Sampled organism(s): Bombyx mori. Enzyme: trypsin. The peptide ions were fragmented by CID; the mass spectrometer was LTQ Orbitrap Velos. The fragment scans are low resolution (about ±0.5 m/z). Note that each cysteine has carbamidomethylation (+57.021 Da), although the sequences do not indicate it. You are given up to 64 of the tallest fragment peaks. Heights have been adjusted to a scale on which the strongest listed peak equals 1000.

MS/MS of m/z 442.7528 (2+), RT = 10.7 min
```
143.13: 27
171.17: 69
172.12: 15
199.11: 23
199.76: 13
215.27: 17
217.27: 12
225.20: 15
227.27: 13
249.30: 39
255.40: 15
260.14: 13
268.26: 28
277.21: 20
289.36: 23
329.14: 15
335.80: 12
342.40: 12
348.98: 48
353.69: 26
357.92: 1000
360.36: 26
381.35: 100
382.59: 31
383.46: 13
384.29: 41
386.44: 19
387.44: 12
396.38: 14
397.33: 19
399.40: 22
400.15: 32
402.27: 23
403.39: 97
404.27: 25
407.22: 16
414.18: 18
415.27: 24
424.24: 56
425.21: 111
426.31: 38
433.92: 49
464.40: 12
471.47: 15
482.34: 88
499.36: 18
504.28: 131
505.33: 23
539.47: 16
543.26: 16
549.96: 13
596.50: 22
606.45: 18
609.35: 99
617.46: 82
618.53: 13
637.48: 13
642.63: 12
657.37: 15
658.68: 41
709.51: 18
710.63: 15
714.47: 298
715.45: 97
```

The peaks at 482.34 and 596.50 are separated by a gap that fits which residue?
The gap comes to 114.16. The residue that fits is asparagine (N), residue mass 114.04.

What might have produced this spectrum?
1. GLPLTNNR [99%]

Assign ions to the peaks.
289.36 = y2; 403.39 = y3; 504.28 = y4; 617.46 = y5; 714.47 = y6; 357.92 = y6 2+; 171.17 = b2; 268.26 = b3; 381.35 = b4; 482.34 = b5; 596.50 = b6; 143.13 = a2; 433.92 = p-H2O 2+; 404.27 = y3 isotope; 505.33 = y4 isotope; 618.53 = y5 isotope; 715.45 = y6 isotope

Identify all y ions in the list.
y2, y3, y4, y5 and y6.

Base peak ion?
The ion y6 2+ accounts for m/z 357.92: the last 6 residues (PLTNNR), charge 2+.